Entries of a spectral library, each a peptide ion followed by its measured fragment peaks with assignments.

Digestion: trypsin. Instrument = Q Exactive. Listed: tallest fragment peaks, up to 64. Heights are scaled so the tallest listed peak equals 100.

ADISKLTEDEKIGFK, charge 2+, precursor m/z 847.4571
120.081	8	Imm-F
129.103	100	y1-H2O
130.087	10	y1-NH3
136.077	2	?
147.113	14	y1
159.076	2	a2
171.112	2	internal-IG
175.119	2	?
177.102	2	?
187.071	7	b2
197.165	3	?
198.124	7	internal-SK-H2O
201.124	11	internal-IS
215.140	2	internal-LT
216.135	45	internal-SK
224.175	2	?
231.150	2	?
240.134	7	internal-EK-H2O
245.078	2	internal-ED
258.143	2	internal-EK
272.163	2	a3
294.183	10	y2
300.156	14	b3
311.208	5	internal-ISK-H2O
316.151	2	internal-DIS
329.218	8	internal-ISK
346.125	3	internal-TED
351.203	25	y3
369.179	4	b4-H2O
387.189	11	b4
418.281	2	?
442.301	3	internal-ISKL
443.963	2	?
459.210	2	internal-LTED
464.287	15	y4
475.167	5	internal-TEDE
515.283	3	b5
592.380	7	y5
603.260	2	?
610.356	8	b6-H2O
628.364	9	b6
654.359	2	y11^2
688.352	2	?
697.877	2	y12^2
698.345	3	?
703.411	3	y6-H2O
716.353	10	?
717.343	2	?
721.423	9	y6
743.578	2	?
773.368	2	?
801.446	2	?
829.430	4	?
836.439	3	y7
886.446	2	?
965.491	10	y8
1034.501	2	?
1066.545	37	y9
1162.606	2	y10-NH3
1179.634	28	y10
1308.704	3	?
1394.744	5	y12
1443.425	2	?
1661.314	2	?
Match confidence: 0.99

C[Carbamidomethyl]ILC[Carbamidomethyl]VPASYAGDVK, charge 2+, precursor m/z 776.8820
120.081	2	?
129.103	5	y1-H2O
130.087	3	y1-NH3
131.118	3	?
133.044	14	a1
136.076	3	Imm-Y
141.103	3	internal-PA-CO
147.113	5	y1
155.118	6	?
161.039	8	?
169.098	5	internal-PA
183.113	7	?
200.140	7	?
201.106	6	?
215.139	2	?
223.109	3	internal-SY-CO
228.136	4	?
229.101	6	?
232.112	4	internal-C[Carbamidomethyl]V-CO
235.109	2	internal-YA
238.120	4	internal-PAS-H2O
244.093	3	internal-AGD
246.128	100	a2
246.181	10	y2
251.103	2	internal-SY
256.131	7	internal-PAS
257.096	2	?
260.107	3	internal-C[Carbamidomethyl]V
274.123	51	b2
282.183	5	?
294.183	2	?
322.140	2	internal-ASY
329.130	2	?
341.218	2	?
343.147	2	?
351.204	2	?
373.190	5	internal-LC[Carbamidomethyl]V
387.207	15	b3
391.199	3	?
401.183	3	?
404.233	3	?
407.158	2	internal-YAGD
418.230	9	y4
419.191	3	internal-PASY
420.138	2	?
434.155	2	?
442.215	2	?
456.231	7	?
462.237	2	?
489.268	8	y5
490.229	2	internal-PASYA
494.192	2	?
547.239	4	b4
644.270	4	?
652.341	4	?
662.280	20	?
739.364	10	y7
761.349	6	?
810.406	4	y8
889.439	3	y9-H2O
907.454	52	y9
1006.523	7	y10
1166.550	6	y11
1279.640	4	y12
Match confidence: 0.99

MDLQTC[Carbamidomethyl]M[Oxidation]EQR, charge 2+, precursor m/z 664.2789
101.071	15	Imm-Q
104.053	39	Imm-M
112.088	3	Imm-R-NH3
120.081	8	?
129.103	18	?
130.087	6	?
131.118	10	?
133.043	3	Imm-C(cam)
136.076	8	?
147.113	11	?
158.092	10	y1-NH3
174.059	13	?
175.120	39	y1
185.129	3	?
187.144	6	?
201.070	16	?
201.124	21	?
212.104	4	?
213.087	4	?
215.140	12	?
219.081	27	a2
225.123	3	?
229.118	3	?
233.165	10	?
242.150	9	?
246.182	4	?
247.075	74	b2
261.160	6	?
286.150	6	y2-NH3
303.178	24	y2
305.183	3	?
314.153	3	?
321.158	14	?
328.224	4	?
360.160	12	b3
386.242	3	?
401.219	6	?
404.251	9	?
432.220	13	y3
434.241	3	?
475.695	3	y7-H2O^2
491.726	3	?
515.258	5	y4-CH4SO
579.255	5	y4
621.371	4	?
646.386	4	?
658.275	3	?
675.287	31	y5-CH4SO
732.311	4	?
739.285	12	y5
759.312	3	?
776.338	100	y6-CH4SO
840.332	33	y6
842.321	3	?
886.383	5	?
887.372	22	?
904.393	44	y7-CH4SO
951.372	4	y7-NH3
968.392	6	y7
969.376	3	?
1017.471	15	?
1115.467	3	?
1132.496	10	?
1134.492	3	?
Match confidence: 0.99

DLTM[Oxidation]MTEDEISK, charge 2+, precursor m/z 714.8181
101.072	3	?
102.056	4	Imm-E
110.072	15	?
120.081	14	?
129.103	49	y1-H2O
130.087	14	y1-NH3
133.044	7	?
136.076	34	?
139.087	4	?
141.103	4	?
147.113	19	y1
150.055	4	?
157.098	8	?
159.092	12	?
167.082	14	?
173.129	7	?
175.120	13	?
183.113	8	?
185.093	18	?
185.129	4	?
187.145	8	internal-LT-CO
197.129	4	internal-LT-H2O
199.108	5	?
200.139	3	?
201.124	100	a2
203.085	6	?
203.103	3	?
204.136	4	?
214.054	10	?
215.085	4	internal-MT-H2O
215.140	6	internal-LT
227.104	4	?
228.134	6	?
229.119	26	b2
231.081	10	internal-TM[Oxidation]-H2O
233.096	13	internal-MT
233.129	4	?
234.146	39	y2
245.077	7	internal-ED
249.091	14	internal-TM[Oxidation]
253.093	4	?
261.091	6	?
291.167	7	?
294.145	3	?
301.118	6	?
312.156	23	b3-H2O
330.166	9	b3
347.230	14	y3
399.200	4	?
431.263	13	?
458.261	3	y4-H2O
459.197	3	?
475.167	12	internal-TEDE
476.272	9	y4
503.247	4	?
591.299	13	y5
702.331	5	y6-H2O
720.341	11	y6
821.387	25	y7
822.402	3	?
952.430	32	y8
1035.460	12	?
1136.523	5	y10-CH4SO
1221.776	3	?
Match confidence: 0.99